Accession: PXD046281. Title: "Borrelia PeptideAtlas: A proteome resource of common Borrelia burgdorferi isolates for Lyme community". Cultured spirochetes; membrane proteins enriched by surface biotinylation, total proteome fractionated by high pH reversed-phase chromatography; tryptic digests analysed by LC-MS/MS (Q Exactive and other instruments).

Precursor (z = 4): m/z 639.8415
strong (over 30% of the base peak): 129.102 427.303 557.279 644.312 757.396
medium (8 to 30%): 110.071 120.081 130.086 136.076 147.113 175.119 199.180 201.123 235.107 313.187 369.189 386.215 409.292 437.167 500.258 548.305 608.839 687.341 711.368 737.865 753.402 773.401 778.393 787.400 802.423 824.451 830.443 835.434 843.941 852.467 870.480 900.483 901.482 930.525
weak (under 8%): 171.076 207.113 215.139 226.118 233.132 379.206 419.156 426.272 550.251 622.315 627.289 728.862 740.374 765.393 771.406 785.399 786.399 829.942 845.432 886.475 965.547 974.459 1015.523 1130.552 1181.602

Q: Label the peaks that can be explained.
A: [(644.312, "y6"), (757.396, "y7"), (557.279, "y5"), (787.400, "b14(2+)"), (843.941, "b15(2+)"), (870.480, "y8"), (901.482, "b8"), (386.215, "y3"), (737.865, "b13(2+)"), (778.393, "b14-18(2+)"), (201.123, "TV internal"), (500.258, "y4"), (852.467, "y8-18"), (835.434, "b15-17(2+)"), (175.119, "y1"), (900.483, "b16(2+)"), (687.341, "b12(2+)"), (313.187, "VVN internal"), (369.189, "y3-17"), (1130.552, "b10"), (728.862, "b13-18(2+)"), (233.132, "a2"), (965.547, "y9-18"), (740.374, "y7-17"), (627.289, "y6-17"), (379.206, "y7(2+)"), (1015.523, "b9")]

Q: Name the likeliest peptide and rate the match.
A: M(ox)LKEQGVVNDKDTVIIISGNPNR
Confidence in the match: very high, 99%
Alternative assignments: none

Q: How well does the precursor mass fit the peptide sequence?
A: Since the calculated m/z is 639.8417, the error works out to -0.3 ppm.

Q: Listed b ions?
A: b8, b9, b10, b12, b13, b14, b15 and b16.